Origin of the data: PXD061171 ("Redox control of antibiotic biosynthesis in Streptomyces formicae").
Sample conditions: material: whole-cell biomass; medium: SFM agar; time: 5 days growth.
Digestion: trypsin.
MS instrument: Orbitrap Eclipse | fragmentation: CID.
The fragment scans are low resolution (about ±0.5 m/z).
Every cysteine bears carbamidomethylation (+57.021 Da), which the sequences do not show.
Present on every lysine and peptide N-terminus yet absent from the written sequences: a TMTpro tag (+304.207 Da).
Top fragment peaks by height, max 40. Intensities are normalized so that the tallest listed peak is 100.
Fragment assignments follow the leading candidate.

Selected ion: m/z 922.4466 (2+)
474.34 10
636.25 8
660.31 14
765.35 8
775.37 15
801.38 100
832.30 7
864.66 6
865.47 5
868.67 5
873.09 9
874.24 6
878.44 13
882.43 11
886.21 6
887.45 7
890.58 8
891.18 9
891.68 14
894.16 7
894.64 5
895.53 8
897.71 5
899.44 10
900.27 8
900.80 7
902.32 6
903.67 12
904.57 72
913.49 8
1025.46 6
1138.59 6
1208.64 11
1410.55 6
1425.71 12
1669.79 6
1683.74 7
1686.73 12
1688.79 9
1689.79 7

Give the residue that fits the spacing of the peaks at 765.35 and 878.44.
Gap of 113.09 observed, consistent with residue mass 113.08 for leucine or isoleucine (L/I).

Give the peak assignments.
801.38 y7-H2O
878.44 b5
1425.71 b10
1208.64 y10
913.49 precursor-H2O++
765.35 b4
636.25 b3
1669.79 b12
1025.46 b6
1138.59 b7
1410.55 y12

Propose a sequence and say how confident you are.
ESDELFLATDEDR
Posterior probability: 99%
Alternative assignments: none close

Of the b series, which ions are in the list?
b3, b4, b5, b6, b7, b10 and b12.